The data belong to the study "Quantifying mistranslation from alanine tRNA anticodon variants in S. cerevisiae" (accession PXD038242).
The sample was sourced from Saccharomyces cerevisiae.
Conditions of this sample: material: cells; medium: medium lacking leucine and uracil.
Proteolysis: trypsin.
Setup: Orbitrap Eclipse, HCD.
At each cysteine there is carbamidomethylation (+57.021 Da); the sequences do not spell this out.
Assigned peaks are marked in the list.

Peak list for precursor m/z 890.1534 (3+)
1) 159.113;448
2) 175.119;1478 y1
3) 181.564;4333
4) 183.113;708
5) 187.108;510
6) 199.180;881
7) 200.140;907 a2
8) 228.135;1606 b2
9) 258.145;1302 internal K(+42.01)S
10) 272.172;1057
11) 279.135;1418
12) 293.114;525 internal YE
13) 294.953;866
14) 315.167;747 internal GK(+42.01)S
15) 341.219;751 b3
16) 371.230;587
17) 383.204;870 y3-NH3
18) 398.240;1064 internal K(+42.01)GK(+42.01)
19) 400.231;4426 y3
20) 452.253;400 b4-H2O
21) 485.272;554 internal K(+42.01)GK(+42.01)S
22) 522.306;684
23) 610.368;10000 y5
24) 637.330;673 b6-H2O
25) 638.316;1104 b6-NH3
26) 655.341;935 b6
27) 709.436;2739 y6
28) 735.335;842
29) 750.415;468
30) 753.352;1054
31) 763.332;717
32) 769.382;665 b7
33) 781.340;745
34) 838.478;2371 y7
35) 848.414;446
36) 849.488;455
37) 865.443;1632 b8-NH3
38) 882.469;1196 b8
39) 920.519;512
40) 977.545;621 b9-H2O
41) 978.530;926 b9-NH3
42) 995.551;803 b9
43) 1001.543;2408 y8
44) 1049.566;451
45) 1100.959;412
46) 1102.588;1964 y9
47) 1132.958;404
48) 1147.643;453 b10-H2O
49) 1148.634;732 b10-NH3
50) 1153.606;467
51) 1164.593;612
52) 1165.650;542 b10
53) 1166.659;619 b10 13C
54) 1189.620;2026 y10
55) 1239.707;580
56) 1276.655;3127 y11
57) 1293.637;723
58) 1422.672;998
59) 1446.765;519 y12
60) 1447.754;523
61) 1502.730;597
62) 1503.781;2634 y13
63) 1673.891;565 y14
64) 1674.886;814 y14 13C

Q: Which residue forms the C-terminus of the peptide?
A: Residue: arginine (R).

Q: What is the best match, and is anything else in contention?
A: QVIENANLLK(+42.01)GK(+42.01)SSTYEVPLPQR (prob. 0.90)

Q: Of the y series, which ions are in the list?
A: y1, y3, y5, y6, y7, y8, y9, y10, y11, y12, y13 and y14.

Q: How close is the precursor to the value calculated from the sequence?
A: Theoretical m/z = 890.1483, thus error = +5.7 ppm.